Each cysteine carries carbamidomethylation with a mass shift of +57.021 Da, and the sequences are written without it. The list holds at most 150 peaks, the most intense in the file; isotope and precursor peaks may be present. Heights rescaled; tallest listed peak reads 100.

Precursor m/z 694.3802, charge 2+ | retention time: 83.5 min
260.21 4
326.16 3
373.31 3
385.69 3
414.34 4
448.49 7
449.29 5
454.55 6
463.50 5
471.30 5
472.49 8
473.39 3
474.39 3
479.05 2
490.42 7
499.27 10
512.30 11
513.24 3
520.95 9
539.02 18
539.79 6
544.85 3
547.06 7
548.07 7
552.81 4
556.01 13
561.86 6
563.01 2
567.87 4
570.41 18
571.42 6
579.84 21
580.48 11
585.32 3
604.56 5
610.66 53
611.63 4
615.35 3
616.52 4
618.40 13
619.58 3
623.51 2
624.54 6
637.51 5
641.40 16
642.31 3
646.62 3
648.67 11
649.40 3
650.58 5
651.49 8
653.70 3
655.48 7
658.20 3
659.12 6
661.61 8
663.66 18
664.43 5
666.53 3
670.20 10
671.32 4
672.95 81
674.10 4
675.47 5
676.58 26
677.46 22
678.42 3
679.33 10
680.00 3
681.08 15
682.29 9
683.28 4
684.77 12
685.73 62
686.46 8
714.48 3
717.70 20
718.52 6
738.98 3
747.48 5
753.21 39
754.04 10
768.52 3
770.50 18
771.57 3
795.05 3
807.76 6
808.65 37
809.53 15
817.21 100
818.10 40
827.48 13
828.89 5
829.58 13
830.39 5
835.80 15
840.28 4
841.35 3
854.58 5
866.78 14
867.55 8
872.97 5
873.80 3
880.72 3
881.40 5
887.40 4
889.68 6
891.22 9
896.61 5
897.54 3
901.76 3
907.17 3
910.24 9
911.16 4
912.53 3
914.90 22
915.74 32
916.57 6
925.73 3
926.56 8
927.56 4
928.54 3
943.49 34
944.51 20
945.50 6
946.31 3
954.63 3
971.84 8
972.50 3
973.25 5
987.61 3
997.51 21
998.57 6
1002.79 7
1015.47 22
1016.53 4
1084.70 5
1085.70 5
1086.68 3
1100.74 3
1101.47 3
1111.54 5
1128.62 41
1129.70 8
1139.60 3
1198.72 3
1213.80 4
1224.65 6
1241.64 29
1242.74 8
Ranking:
#1 [+43.0058]-ADRIAAEGSTLIK 0.65
Neutral mass: 1386.746 Da
Interpreted peaks:
260.21 → y_2
373.31 → y_3
471.30 → a_4
499.27 → b_4
570.41 → b_5
571.42 → b_5 13C
579.84 → y_11^2
618.40 → y_6
619.58 → y_6 13C
641.40 → b_6
642.31 → b_6 13C
685.73 → parent-H2O^2
747.48 → y_7
770.50 → b_7
771.57 → b_7 13C
827.48 → b_8
997.51 → b_10-H2O
1015.47 → b_10
1016.53 → b_10 13C
1128.62 → b_11
1129.70 → b_11 13C
1224.65 → b_12-NH3
1241.64 → b_12
1242.74 → b_12 13C

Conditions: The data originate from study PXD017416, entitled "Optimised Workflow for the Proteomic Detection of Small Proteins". Species of origin: Bacillus subtilis subsp. subtilis str. 168. Proteolysis: trypsin. How were the ions fragmented? By CID. Expect fragment mass errors of up to 0.5 m/z.